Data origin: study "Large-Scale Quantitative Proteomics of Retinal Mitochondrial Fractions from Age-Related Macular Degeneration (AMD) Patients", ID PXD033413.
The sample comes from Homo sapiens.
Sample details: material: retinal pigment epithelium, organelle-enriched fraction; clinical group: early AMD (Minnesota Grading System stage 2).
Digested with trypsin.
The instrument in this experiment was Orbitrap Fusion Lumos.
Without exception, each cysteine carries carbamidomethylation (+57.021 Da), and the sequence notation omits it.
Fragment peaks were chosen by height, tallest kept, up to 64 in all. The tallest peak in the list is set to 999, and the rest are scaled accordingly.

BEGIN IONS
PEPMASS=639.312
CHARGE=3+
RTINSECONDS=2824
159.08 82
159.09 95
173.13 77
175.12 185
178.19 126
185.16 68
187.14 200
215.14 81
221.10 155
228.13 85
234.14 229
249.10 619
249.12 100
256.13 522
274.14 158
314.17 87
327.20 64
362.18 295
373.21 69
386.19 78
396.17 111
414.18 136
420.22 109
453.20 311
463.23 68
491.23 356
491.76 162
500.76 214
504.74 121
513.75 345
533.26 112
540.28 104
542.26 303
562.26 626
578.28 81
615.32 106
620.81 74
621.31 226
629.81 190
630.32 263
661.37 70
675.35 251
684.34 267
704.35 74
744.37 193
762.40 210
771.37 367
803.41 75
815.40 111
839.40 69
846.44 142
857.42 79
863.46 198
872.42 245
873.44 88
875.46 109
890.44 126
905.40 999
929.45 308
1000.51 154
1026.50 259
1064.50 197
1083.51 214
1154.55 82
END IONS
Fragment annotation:
mz,ion
562.26,b5
249.10,b2
256.13,internal PGT
771.37,y7
491.23,b4
513.75,y10^2
929.45,y9
542.26,y11^2
362.18,b3
684.34,y6
1026.50,y10
675.35,b6
872.42,y8
1083.51,y11
744.37,b7-H2O
175.12,y1
221.10,a2
890.44,b9
504.74,y10-H2O^2
533.26,y11-H2O^2
815.40,b8-H2O
540.28,y4
314.17,internal LEA
1154.55,y12
159.08,internal SA
386.19,y7^2
704.35,y15-H2O^2
463.23,a4
Match: [Gln->pyro-Glu]-QHLEALSAGPGTSGSHLDR
Estimated confidence: 0.99
Molecular formula: C80H126N26O29 | Calculated monoisotopic mass: 1914.9184 Da | Share of listed intensity explained: 53% | Cleavages seen: 14 of 18 | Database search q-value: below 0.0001 | Neutral mass: 1914.914 Da | Stretches of unproven order: Q1-H2, G14-S15, H16-D18